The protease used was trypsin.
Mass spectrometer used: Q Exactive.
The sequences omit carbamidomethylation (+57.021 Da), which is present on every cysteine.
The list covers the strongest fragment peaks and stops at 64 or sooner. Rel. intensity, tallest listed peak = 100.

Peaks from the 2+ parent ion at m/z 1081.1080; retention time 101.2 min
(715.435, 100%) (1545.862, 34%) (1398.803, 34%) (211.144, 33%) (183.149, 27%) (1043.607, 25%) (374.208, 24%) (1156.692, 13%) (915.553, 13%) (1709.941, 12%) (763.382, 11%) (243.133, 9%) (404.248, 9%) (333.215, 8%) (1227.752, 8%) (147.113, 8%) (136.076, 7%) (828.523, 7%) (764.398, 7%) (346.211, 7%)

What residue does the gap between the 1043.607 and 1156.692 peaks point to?
They sit 113.085 apart, and that matches leucine or isoleucine (L/I) (residue mass 113.084).

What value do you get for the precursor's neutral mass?
From (m/z − 1.00728) × 2 we get 2160.201 Da.

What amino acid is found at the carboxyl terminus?
Residue: lysine (K).

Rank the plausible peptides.
1) LEPLYFGNAIQSIPTIASVK (confidence 0.90)

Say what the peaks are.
{"y1": 147.113, "y3": 333.215, "y4": 404.248, "y7": 715.435, "y8": 828.523, "y9": 915.553, "y10": 1043.607, "y11": 1156.692, "y12": 1227.752, "y14": 1398.803, "y15": 1545.862, "b2": 243.133, "internal PL-CO": 183.149, "internal PL": 211.144, "internal PLY": 374.208, "imm(Y)": 136.076}

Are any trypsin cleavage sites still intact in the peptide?
Zero missed sites.

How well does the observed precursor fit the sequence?
+8.5 ppm, based on a calculated m/z of 1081.0988.

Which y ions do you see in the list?
y1, y3, y4, y7, y8, y9, y10, y11, y12, y14 and y15.

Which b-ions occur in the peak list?
b2.